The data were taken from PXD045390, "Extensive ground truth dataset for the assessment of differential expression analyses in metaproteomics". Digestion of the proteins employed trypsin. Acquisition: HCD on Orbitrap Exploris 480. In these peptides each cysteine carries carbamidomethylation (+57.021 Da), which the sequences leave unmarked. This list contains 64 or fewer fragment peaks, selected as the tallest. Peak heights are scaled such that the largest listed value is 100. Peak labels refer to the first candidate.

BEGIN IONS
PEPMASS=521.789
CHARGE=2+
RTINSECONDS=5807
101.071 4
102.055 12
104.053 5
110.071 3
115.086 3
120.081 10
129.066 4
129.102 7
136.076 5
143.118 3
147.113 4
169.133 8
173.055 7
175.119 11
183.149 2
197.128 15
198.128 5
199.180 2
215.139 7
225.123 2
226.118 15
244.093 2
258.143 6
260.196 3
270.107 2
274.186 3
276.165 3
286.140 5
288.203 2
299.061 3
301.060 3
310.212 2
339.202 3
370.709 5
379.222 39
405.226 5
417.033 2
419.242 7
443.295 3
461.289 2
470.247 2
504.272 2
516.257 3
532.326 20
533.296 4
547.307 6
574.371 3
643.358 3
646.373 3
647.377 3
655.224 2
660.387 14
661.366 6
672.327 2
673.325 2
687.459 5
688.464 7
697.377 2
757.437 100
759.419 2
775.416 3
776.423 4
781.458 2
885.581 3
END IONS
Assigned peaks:
m/z 101.07: imm Q
m/z 104.05: imm M
m/z 173.06: b2
m/z 175.12: y1
m/z 226.12: PQ internal
m/z 258.14: a3
m/z 286.14: b3
m/z 288.20: y2
m/z 339.20: LPQ internal
m/z 370.71: y6-NH3++
m/z 379.22: y6++
m/z 419.24: y3
m/z 532.33: y4
m/z 643.36: y5-NH3
m/z 660.39: y5
m/z 757.44: y6
Candidate: DGLPQIMIR (high)
Modified residues: none; Explained intensity: 56%; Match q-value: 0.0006; Neutral mass: 1041.563 Da